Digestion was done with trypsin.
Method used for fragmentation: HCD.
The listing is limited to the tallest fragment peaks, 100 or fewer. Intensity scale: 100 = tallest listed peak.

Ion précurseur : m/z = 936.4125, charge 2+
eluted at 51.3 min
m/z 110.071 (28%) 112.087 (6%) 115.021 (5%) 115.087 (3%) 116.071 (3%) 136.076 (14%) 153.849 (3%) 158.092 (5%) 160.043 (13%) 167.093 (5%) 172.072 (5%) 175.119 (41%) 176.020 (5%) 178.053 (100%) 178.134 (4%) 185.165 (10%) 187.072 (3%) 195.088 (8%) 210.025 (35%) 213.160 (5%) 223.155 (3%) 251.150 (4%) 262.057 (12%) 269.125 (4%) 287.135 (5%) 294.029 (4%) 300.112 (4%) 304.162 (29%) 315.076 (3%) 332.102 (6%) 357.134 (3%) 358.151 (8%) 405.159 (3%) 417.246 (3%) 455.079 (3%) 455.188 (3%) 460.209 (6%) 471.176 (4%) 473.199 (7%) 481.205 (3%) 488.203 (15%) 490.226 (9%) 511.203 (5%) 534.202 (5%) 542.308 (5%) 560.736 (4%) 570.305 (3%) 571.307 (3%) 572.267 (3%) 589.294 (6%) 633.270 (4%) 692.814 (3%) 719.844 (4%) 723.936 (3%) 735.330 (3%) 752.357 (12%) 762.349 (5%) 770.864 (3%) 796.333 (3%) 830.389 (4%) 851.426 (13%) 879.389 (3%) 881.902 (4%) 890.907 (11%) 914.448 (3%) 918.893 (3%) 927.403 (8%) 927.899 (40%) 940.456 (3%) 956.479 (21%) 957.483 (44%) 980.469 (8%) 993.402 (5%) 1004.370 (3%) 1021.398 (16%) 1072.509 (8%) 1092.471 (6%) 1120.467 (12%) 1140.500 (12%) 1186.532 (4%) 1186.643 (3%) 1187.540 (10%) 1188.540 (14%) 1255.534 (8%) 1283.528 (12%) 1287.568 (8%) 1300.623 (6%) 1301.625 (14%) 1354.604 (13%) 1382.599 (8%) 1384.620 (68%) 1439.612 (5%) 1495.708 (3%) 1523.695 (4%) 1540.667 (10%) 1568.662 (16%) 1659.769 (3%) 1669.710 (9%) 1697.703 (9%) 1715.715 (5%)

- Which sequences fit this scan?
  NGC[Carbamidomethyl]RPFC[Carbamidomethyl]EVYVGEER [very high, 99%]

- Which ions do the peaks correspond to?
  175.119 = y1, 304.162 = y2, 490.226 = y4, 589.294 = y5, 752.357 = y6, 851.426 = y7, 980.469 = y8, 1140.500 = y9, 1287.568 = y10, 1384.620 = y11, 692.814 = y11++, 770.864 = y12++, 879.389 = y14++, 172.072 = b2, 332.102 = b3, 488.203 = b4, 1021.398 = b8, 511.203 = b8++, 1120.467 = b9, 560.736 = b9++, 1283.528 = b10, 1382.599 = b11, 1439.612 = b12, 1568.662 = b13, 1697.703 = b14, 158.092 = y1-NH3, 287.135 = y2-NH3, 473.199 = y4-NH3, 572.267 = y5-NH3, 735.330 = y6-NH3, 1523.695 = y12-NH3, 762.349 = y12-NH3++, 315.076 = b3-NH3, 471.176 = b4-NH3, 1004.370 = b8-NH3, 460.209 = a4, 993.402 = a8, 1092.471 = a9, 1255.534 = a10, 1354.604 = a11, 1540.667 = a13, 1669.710 = a14, 927.403 = prec-H2O++, 927.899 = prec-NH3++, 187.072 = int. GE, 405.159 = int. PFC[Carbamidomethyl], 534.202 = int. PFC[Carbamidomethyl]E, 633.270 = int. PFC[Carbamidomethyl]EV, 796.333 = int. PFC[Carbamidomethyl]EVY, 112.087 = R-NH3 immonium, 136.076 = Y immonium